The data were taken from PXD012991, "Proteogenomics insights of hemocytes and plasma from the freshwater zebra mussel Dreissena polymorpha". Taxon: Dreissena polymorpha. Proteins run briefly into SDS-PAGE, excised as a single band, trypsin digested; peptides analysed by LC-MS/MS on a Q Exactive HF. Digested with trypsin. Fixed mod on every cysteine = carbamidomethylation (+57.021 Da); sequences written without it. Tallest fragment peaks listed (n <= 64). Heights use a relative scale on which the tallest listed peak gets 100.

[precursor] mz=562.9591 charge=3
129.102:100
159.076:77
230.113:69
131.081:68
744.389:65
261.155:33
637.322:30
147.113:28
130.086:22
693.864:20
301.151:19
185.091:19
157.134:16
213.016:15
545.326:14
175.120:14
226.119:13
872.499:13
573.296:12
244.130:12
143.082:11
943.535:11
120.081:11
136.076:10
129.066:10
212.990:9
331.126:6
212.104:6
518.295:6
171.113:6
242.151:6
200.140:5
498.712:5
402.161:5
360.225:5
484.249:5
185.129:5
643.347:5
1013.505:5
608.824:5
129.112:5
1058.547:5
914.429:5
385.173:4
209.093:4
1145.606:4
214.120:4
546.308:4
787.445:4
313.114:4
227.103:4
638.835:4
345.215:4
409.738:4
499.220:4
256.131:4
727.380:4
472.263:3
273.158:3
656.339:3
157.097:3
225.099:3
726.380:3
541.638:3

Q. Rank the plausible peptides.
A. SAAALGASDAKPESAVNK, 99%

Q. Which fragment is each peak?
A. 129.066 = GA internal, 129.102 = y1-H2O+, 130.086 = y1-NH3+, 131.081 = y2++, 143.082 = AA internal, 147.113 = y1+, 157.134 = AL-CO internal, 159.076 = b2+, 171.113 = LG internal, 185.129 = AL internal, 200.140 = AK internal, 209.093 = PE-H2O internal, 212.104 = b3-H2O+, 214.120 = VN internal, 227.103 = PE internal, 230.113 = b3+, 242.151 = ALG internal, 244.130 = y2-NH3+, 261.155 = y2+, 301.151 = b4+, 331.126 = GASD internal, 360.225 = y3+, 385.173 = PESA internal, 472.263 = y9++, 518.295 = y5+, 573.296 = y11++, 637.322 = y13++, 693.864 = y14++, 726.380 = y7-H2O+, 744.389 = y7+, 1058.547 = y10+

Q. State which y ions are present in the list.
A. y1, y2, y3, y5, y7, y9, y10, y11, y13 and y14.

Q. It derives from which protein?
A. GYF domain-containing protein (DPMN_120162, A0A9D4GJW4), residues 435 to 452.

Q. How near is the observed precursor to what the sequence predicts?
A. We calculate m/z 562.9601, so the error is -1.8 ppm.

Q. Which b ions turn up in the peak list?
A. b2, b3 and b4.